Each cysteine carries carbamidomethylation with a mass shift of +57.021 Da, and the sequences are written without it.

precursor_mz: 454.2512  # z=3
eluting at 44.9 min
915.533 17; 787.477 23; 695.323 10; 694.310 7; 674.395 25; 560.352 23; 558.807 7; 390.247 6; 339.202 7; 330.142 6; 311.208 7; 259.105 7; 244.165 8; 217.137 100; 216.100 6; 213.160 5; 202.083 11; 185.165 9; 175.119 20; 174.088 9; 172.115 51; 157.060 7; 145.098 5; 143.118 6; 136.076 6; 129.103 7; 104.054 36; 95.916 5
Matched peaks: 175.119 y1 | 390.247 y3 | 560.352 y5 | 674.395 y6 | 787.477 y7 | 915.533 y9 | 558.807 y11++ | 217.137 a2 | 174.088 int. NS-CO | 202.083 int. NS | 216.100 int. SGA | 259.105 int. NSG | 330.142 int. NSGA | 104.054 Imm-M
Possible identities:
1. MINSGALNGLSKR	very high
Modified residues: none
Calculated mass: 1359.7293 Da
Error: +1.8 ppm
Backbone bonds with an ion: 7 of 12
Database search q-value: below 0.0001
Observed mass: 1359.732 Da
Order taken from the database: M1-I2, N3-S4, G5-A6, G9-L10, S11-K12

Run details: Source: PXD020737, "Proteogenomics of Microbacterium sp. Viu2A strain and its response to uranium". Species: Microbacterium sp. Sample conditions: strain: Viu2A. The digest was prepared with trypsin. What were the spectra measured on? Q Exactive HF.